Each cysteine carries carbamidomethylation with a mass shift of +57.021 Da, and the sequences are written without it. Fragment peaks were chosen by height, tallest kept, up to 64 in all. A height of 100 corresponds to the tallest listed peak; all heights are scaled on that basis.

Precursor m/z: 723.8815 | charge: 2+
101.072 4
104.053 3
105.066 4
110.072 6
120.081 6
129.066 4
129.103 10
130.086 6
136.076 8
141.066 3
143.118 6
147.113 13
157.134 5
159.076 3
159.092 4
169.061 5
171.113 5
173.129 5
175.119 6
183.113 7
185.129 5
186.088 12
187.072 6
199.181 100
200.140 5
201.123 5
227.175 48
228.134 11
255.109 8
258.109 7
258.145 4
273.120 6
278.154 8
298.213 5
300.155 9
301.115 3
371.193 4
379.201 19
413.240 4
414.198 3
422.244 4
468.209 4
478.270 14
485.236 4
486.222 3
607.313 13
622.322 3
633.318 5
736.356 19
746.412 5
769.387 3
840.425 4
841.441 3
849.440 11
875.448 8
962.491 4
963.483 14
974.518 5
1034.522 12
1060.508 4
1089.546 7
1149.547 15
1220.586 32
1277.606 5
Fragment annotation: 104.05 (M immonium), 129.10 (y1-H2O), 130.09 (y1-NH3), 147.11 (y1), 157.13 (int. LA-CO), 159.08 (int. AD-CO), 173.13 (int. VT-CO), 183.11 (int. VT-H2O), 185.13 (int. LA), 186.09 (int. AN), 187.07 (int. AD), 199.18 (a2), 200.14 (int. NL-CO), 201.12 (int. VT), 227.18 (b2), 228.13 (int. NL), 258.11 (int. ADA), 278.15 (y2), 298.21 (b3), 300.16 (int. LAD), 301.12 (int. DAN), 371.19 (int. LADA), 379.20 (y3), 413.24 (b4), 414.20 (int. DANL), 478.27 (y4), 486.22 (int. NLEE), 607.31 (y5), 736.36 (y6), 849.44 (y7), 963.48 (y8), 1034.52 (y9), 1149.55 (y10), 1220.59 (y11)
First choice: LLADANLEEVTMK, probability 99%
PTMs: none
Chemical formula: C62H107N15O22S
Monoisotopic mass: 1445.7436 Da
Mass error: +3.4 ppm
Matched intensity: 75%
Backbone bonds with an ion: 11 of 12
Neutral mass: 1445.748 Da
Order not fixed by the main ion series: none

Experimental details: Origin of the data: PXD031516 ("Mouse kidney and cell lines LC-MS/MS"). The biological source of the sample is Mus musculus. Tissue lysed, protein reduced/alkylated, digested (Trypsin/Lys-C on S-traps or LysN in urea), MCX/C18 cleanup; nanoLC C18 on Q Exactive Plus (top10 DDA) or EvoSep One with Orbitrap Fusion (DIA, 16 m/z windows). Recorded for this sample: genotype: wild type. Digestion enzyme: trypsin. The fragments were produced by HCD.